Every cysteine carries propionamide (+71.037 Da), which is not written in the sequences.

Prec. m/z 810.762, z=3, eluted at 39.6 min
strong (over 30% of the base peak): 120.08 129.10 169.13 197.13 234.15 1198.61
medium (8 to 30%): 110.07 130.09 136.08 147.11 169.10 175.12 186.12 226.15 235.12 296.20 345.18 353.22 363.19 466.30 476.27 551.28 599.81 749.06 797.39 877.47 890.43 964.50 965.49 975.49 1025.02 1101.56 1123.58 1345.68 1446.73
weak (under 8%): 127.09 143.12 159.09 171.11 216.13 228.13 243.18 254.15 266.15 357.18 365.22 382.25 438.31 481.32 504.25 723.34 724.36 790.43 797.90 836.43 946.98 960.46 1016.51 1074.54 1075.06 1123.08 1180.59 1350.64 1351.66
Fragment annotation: 147.11: y1 +K, 234.15: y2 +S, 363.19: y3 +E, 476.27: y4 +I, 790.43: y7 +SNL, 877.47: y8 +S, 964.50: y9 +S, 1101.56: y10 +H, 551.28: y10^2, 1198.61: y11 +P, 599.81: y11^2, 1345.68: y12 +F, 1446.73: y13 +T, 890.43: y16^2 +GEF, 946.98: y17^2 +I, 975.49: y18^2 +G, 1025.02: y19^2 +V, 1123.08: y21^2 +PV, 749.06: y21^3, 186.12: b2 +GK, 382.25: b4 +PV, 481.32: b5 +V, 129.10: y1-H2O, 130.09: y1-NH3, 216.13: y2-H2O, 345.18: y3-H2O, 1180.59: y11-H2O, 1016.51: y19-NH3^2, 169.10: b2-NH3, 266.15: b3-NH3, 365.22: b4-NH3, 143.12: internal-GI-CO, 169.13: internal-PV-CO, 171.11: internal-GI, 197.13: internal-PV, 226.15: internal-KP, 228.13: internal-NL, 235.12: internal-PH, 296.20: internal-PVV, 353.22: internal-PVVG, 357.18: internal-GIGE, 466.30: internal-PVVGI, 110.07: immonium H, 120.08: immonium F, 1123.58: y21^2 isotope
Call: GKPVVGIGEFTFPHSSSNLIESK [0.99]
Modifications: none
Chemical formula: C110H172N28O34
Matched intensity: 85%
Bond coverage: 16 of 22
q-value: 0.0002
Order taken from the database: G1-K2, P3-V4, G8-F10, S17-L19

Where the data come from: Digested with trypsin. The mass spectrometer was Q Exactive.